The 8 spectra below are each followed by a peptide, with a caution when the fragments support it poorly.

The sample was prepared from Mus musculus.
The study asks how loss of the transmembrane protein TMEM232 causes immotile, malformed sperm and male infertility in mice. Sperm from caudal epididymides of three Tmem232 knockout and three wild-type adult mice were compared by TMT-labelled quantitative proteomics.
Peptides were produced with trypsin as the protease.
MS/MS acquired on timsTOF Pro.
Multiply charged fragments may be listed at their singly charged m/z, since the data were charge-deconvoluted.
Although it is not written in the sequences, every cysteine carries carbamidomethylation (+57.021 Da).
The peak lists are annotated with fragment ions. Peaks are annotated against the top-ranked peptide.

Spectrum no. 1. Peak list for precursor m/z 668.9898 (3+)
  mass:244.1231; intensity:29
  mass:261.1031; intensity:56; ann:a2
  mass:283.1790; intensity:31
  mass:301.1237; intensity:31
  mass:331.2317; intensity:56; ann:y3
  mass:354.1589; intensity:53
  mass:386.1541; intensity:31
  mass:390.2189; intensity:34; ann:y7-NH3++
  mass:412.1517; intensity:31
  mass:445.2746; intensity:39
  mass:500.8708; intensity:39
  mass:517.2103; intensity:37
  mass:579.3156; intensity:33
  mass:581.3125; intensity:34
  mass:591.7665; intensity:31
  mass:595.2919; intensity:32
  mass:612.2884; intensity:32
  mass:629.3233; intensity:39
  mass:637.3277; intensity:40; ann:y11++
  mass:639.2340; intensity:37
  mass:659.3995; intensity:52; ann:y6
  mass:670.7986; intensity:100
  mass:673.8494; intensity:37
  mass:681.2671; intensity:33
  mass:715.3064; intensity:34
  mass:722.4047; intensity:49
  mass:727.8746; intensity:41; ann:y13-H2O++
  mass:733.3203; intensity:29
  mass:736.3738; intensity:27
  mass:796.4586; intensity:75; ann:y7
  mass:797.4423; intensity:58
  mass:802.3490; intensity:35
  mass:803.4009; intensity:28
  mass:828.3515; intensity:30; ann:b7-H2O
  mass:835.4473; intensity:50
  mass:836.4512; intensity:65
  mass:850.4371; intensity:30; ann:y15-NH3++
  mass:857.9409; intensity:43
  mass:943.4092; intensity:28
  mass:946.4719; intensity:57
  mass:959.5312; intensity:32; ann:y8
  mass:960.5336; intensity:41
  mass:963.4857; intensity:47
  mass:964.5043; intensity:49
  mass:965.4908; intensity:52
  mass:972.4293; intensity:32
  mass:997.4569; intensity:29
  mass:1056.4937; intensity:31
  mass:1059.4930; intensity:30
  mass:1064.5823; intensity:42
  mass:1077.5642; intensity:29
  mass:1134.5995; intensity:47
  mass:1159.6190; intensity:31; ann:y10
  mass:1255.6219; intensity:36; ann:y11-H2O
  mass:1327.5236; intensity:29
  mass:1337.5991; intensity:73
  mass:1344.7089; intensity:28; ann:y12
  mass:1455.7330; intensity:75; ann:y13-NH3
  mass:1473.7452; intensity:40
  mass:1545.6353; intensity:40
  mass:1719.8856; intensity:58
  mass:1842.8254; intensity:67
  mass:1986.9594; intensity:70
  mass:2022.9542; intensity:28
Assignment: QCIMQANAEYHQSILAK
Chance of being right: 90%
Calculated monoisotopic mass: 2003.9557 Da | Protein: Programmed cell death 6-interacting protein (Pdcd6ip, Q9WU78) | Residues: 249-265

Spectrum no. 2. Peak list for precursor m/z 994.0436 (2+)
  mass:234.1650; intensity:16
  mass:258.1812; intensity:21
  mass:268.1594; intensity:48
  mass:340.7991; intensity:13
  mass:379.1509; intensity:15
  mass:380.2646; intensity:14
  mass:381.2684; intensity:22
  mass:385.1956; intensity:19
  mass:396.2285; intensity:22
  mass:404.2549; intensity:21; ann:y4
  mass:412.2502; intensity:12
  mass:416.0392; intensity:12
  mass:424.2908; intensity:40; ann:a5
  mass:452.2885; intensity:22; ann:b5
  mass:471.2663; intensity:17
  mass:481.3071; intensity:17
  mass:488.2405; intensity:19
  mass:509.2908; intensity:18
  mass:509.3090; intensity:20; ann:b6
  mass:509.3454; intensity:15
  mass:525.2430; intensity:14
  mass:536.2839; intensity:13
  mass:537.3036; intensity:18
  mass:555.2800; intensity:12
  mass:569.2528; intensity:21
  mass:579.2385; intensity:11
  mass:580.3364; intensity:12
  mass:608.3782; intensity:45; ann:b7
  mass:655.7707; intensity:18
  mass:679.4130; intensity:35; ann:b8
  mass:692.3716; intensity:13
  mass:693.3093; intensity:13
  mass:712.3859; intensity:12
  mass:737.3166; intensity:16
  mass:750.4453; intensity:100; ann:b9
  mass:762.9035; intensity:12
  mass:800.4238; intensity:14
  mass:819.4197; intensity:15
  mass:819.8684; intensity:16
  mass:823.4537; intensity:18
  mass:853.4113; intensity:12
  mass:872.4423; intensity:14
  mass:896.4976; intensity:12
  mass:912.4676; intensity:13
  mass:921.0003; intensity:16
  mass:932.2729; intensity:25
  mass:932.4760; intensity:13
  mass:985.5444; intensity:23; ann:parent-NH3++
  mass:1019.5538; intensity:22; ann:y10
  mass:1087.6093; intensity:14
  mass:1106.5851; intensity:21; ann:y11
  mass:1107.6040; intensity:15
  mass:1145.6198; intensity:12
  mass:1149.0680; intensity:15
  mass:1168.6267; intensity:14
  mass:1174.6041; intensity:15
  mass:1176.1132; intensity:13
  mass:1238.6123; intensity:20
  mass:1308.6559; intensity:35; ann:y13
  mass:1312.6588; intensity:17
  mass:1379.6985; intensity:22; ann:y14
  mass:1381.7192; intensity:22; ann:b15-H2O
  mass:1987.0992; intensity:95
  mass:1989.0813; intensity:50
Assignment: APVAIGVAAMSTAQMLASGLK
Chance of being right: 90%
Calculated monoisotopic mass: 1986.0642 Da | Protein: Eukaryotic translation initiation factor 2D (Eif2d, Q61211) | Residues: 142-162

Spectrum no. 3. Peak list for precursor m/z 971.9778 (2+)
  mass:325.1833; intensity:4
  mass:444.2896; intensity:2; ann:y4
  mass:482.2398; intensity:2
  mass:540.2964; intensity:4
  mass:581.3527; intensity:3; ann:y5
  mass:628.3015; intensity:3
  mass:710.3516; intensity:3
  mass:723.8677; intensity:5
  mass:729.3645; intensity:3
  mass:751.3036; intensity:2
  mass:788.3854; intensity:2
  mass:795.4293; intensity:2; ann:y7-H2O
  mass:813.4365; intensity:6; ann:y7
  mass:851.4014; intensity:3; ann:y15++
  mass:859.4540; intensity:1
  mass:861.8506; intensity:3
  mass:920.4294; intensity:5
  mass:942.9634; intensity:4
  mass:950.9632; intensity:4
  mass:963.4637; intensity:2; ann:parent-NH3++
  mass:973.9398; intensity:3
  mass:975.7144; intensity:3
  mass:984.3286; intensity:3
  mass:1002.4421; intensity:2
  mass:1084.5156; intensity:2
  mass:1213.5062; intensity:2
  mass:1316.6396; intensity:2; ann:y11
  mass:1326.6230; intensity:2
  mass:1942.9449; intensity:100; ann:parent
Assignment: LQEGAQTLECTMHGVLR
Chance of being right: 90%
Calculated monoisotopic mass: 1941.9401 Da | Protein: NFX1-type zinc finger-containing protein 1 (Znfx1, Q8R151) | Residues: 722-738

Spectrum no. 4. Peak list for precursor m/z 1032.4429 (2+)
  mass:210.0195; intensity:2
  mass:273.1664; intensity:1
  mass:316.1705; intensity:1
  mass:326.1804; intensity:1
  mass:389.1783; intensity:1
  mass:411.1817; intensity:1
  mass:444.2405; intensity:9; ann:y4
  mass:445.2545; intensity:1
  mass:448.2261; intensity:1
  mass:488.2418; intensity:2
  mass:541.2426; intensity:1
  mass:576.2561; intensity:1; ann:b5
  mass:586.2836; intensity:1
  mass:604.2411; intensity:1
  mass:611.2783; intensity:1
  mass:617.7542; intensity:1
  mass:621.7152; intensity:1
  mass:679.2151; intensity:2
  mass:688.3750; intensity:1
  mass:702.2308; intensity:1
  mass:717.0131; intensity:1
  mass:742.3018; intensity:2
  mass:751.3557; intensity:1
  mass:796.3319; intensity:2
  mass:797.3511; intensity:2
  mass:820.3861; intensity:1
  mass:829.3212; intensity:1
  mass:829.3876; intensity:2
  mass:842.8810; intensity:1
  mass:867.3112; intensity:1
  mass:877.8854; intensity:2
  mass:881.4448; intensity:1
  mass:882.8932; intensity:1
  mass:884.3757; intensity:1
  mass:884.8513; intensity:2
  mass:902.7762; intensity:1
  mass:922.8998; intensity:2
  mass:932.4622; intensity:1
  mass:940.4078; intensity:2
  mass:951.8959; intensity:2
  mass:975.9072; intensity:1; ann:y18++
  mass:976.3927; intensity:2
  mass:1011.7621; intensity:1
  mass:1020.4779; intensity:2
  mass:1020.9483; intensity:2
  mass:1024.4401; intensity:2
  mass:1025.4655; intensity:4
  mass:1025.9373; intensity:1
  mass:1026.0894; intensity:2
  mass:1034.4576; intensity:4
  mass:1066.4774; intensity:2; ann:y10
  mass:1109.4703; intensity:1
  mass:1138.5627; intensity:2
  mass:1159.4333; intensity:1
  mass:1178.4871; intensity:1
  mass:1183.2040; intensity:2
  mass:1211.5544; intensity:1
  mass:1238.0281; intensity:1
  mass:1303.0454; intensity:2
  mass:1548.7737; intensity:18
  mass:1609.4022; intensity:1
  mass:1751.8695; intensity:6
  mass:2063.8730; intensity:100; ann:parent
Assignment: LPYSDGYSDASDDSFPEAK
Chance of being right: 60%

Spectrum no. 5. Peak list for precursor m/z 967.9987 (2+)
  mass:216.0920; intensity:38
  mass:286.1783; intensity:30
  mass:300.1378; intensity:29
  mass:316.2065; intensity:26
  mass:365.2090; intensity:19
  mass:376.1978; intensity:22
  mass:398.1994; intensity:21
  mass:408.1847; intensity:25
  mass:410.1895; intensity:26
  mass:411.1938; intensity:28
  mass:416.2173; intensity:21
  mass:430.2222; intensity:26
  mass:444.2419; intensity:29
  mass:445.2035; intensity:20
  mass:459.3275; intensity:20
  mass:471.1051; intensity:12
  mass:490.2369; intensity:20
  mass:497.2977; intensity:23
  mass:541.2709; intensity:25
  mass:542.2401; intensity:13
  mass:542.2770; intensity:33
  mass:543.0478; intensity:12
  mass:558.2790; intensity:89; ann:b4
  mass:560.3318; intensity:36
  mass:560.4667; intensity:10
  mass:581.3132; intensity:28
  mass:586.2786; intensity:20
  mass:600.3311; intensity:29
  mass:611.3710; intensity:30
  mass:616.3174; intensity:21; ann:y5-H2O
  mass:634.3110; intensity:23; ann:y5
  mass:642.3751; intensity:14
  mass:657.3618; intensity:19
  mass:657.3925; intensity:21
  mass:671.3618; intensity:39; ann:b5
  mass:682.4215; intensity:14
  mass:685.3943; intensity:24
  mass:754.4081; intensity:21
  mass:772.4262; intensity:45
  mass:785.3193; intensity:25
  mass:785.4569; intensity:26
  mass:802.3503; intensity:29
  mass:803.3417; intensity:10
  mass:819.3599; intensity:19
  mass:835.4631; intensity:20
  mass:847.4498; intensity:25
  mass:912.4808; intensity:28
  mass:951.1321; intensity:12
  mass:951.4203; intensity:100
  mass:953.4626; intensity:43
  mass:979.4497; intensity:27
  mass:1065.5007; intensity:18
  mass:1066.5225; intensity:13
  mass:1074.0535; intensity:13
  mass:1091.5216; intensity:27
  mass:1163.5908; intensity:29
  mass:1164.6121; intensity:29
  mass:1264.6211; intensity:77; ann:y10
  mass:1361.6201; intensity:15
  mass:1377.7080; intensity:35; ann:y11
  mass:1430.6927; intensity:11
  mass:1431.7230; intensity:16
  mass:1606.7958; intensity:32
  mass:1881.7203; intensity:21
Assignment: THYRLELMEKDLCVK
Chance of being right: 60%

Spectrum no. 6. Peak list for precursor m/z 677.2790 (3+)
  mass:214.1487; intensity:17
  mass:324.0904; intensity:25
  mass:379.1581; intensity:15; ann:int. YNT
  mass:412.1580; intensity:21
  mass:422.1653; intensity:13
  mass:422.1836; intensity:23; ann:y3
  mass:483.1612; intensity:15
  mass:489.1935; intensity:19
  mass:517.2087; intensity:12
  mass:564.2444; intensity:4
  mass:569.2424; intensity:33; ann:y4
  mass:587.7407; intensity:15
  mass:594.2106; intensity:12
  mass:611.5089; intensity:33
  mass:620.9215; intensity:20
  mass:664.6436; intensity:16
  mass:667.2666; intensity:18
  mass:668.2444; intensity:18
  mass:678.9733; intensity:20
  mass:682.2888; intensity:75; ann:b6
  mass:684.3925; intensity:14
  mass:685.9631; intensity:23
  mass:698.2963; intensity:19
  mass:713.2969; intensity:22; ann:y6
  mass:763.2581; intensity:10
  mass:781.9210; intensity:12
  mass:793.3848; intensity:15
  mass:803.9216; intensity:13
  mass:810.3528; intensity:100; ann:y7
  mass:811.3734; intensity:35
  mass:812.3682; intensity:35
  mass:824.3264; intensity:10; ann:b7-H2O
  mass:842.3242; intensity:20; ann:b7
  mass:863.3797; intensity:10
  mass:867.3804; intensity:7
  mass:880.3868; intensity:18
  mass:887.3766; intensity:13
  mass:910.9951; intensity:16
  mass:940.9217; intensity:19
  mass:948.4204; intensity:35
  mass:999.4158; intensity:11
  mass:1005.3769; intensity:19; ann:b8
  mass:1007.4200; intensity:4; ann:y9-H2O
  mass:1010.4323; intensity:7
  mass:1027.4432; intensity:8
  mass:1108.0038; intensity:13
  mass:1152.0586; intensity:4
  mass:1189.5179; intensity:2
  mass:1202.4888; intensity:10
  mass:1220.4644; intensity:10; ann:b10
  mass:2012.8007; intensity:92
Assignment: CHEAAICYNTPGSFSCR
Chance of being right: 90%
Calculated monoisotopic mass: 2028.8241 Da

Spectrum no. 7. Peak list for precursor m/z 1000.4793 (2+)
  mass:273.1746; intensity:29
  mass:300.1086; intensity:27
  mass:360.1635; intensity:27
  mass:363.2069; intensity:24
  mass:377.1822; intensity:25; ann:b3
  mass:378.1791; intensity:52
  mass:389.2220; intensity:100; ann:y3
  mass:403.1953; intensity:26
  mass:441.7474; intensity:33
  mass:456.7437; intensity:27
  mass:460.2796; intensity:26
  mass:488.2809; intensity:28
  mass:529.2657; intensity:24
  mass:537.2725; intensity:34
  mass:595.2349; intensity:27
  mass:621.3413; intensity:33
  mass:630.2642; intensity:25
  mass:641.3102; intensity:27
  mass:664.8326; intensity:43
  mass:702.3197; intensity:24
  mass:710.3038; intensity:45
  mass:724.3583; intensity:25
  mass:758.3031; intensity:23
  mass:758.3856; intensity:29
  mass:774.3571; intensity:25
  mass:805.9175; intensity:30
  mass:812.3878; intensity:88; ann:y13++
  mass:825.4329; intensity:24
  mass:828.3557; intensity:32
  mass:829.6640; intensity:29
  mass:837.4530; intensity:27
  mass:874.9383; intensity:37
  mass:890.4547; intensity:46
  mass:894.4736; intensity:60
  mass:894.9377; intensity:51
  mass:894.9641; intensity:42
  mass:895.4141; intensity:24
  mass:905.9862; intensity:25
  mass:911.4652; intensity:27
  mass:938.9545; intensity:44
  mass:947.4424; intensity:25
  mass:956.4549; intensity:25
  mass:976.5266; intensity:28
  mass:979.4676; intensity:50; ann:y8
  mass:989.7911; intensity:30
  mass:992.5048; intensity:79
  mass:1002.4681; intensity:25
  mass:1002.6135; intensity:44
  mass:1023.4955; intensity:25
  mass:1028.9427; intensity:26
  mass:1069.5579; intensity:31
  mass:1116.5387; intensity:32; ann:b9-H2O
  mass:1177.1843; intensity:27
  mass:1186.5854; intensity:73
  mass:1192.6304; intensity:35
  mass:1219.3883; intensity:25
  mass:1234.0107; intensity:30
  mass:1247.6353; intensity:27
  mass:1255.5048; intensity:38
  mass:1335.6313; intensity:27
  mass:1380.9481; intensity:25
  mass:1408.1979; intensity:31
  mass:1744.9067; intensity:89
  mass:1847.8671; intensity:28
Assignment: NVYPFDWVIMNTMQNK
Chance of being right: 60%

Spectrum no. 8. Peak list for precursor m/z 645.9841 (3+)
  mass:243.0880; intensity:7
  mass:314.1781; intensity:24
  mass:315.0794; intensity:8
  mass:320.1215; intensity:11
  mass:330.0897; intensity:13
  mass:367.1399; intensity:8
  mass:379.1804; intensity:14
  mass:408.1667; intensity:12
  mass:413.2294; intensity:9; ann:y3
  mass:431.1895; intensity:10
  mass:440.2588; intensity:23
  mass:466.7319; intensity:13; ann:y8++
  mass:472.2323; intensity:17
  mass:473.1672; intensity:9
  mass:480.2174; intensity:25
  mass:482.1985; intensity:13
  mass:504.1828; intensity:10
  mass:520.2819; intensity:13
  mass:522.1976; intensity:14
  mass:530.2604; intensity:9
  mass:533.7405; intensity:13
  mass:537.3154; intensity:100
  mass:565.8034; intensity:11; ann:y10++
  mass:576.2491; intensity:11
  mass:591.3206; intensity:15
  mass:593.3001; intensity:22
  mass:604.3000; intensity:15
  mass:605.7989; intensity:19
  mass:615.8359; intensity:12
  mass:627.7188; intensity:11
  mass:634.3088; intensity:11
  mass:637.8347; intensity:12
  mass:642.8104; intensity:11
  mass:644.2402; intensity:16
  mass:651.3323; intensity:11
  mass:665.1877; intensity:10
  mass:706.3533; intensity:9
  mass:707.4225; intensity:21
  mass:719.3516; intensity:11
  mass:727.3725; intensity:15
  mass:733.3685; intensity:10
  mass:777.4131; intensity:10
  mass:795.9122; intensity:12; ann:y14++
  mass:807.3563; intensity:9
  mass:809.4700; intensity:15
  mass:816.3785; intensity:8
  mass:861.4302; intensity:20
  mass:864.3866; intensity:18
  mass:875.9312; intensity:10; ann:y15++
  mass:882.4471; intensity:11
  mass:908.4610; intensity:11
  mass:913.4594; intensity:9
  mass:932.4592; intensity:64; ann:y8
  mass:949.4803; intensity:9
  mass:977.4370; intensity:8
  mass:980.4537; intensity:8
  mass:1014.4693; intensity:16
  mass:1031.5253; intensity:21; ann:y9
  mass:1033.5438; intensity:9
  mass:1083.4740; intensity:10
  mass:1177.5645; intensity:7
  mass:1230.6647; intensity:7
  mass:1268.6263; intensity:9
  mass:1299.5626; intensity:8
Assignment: ANCFVDVVVGFDISTHR
Chance of being right: 90%
Calculated monoisotopic mass: 1934.9309 Da | Protein: Collagen alpha-5(VI) chain (Col6a5, A6H584) | Residues: 1221-1237